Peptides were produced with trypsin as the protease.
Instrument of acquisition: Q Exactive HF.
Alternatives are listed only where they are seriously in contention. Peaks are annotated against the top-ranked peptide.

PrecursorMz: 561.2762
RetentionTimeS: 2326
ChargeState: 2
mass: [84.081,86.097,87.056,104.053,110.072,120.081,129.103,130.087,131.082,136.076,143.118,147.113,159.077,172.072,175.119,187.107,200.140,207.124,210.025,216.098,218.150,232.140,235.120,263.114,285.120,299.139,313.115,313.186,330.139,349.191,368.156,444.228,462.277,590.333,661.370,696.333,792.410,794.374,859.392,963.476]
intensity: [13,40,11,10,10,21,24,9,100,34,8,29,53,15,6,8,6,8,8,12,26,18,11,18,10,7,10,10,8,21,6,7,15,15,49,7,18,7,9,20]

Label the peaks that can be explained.
y1+ 147.113
y2+ 218.150
y3+ 349.191
y4+ 462.277
y5+ 590.333
y6+ 661.370
y7+ 792.410
y9+ 963.476
b2+ 159.077
b3+ 216.098
b4+ 330.139
y1-H2O+ 129.103
y1-NH3+ 130.087
y2-H2O+ 200.140
b4-NH3+ 313.115
a2+ 131.082
int GN 172.072
int AQL 313.186
int MAQL 444.228
imm. K-NH3 84.081
imm. L/I 86.097
imm. N 87.056
imm. M 104.053

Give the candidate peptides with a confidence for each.
SAGNMAQLMAK [high, 99%]

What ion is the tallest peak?
The identity of the m/z 131.082 peak is a2+: the first 2 residues (SA), charge 1+, minus CO.

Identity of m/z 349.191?
Ion: y3+. m/z: 349.191. Corresponds to the last 3 residues (MAK), charge 1+.

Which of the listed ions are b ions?
b2, b3 and b4.

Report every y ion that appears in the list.
y1, y2, y3, y4, y5, y6, y7 and y9.